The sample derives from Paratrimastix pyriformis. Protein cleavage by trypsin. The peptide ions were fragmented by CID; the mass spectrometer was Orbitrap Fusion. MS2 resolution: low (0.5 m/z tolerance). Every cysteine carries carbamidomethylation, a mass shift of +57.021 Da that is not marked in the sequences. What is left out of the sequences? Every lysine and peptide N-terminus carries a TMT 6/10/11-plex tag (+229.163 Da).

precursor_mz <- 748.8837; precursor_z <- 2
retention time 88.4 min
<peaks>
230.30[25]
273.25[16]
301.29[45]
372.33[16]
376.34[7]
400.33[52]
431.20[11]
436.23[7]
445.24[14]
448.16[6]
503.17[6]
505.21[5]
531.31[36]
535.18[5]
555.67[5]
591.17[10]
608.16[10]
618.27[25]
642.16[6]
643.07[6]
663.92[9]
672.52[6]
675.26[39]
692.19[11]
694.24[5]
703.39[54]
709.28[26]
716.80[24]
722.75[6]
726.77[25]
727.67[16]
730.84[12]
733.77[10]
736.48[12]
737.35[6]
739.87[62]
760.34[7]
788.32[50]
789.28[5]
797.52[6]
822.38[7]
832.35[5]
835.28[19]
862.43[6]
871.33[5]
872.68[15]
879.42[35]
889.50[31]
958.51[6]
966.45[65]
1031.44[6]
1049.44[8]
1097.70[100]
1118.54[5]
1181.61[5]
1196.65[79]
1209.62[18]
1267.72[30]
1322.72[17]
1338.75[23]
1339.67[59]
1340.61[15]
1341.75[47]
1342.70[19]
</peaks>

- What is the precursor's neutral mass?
  Subtract 1.00728 from the m/z and multiply the result by 2: 1495.753 Da.

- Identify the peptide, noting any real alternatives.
  AVMSGITCCLR (prob. 0.99)

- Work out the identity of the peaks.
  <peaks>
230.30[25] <unassigned>
273.25[16] <a1>
301.29[45] <b1>
372.33[16] <a2>
376.34[7] <unassigned>
400.33[52] <b2>
431.20[11] <y3-NH3 or y7-H2O²⁺>
436.23[7] <unassigned>
445.24[14] <unassigned>
448.16[6] <y3>
503.17[6] <a3>
505.21[5] <unassigned>
531.31[36] <b3>
535.18[5] <unassigned>
555.67[5] <unassigned>
591.17[10] <y4-NH3>
608.16[10] <y4>
618.27[25] <b4>
642.16[6] <unassigned>
643.07[6] <unassigned>
663.92[9] <unassigned>
672.52[6] <unassigned>
675.26[39] <b5>
692.19[11] <y5-NH3>
694.24[5] <unassigned>
703.39[54] <unassigned>
709.28[26] <y5>
716.80[24] <unassigned>
722.75[6] <unassigned>
726.77[25] <unassigned>
727.67[16] <unassigned>
730.84[12] <unassigned>
733.77[10] <unassigned>
736.48[12] <unassigned>
737.35[6] <unassigned>
739.87[62] <precursor-H2O²⁺>
760.34[7] <unassigned>
788.32[50] <b6>
789.28[5] <b6 isotope>
797.52[6] <unassigned>
822.38[7] <y6>
832.35[5] <unassigned>
835.28[19] <unassigned>
862.43[6] <y7-NH3>
871.33[5] <b7-H2O>
872.68[15] <unassigned>
879.42[35] <y7>
889.50[31] <b7>
958.51[6] <unassigned>
966.45[65] <y8>
1031.44[6] <b8-H2O>
1049.44[8] <b8>
1097.70[100] <y9>
1118.54[5] <unassigned>
1181.61[5] <a9>
1196.65[79] <y10>
1209.62[18] <b9>
1267.72[30] <unassigned>
1322.72[17] <b10>
1338.75[23] <unassigned>
1339.67[59] <unassigned>
1340.61[15] <unassigned>
1341.75[47] <unassigned>
1342.70[19] <unassigned>
</peaks>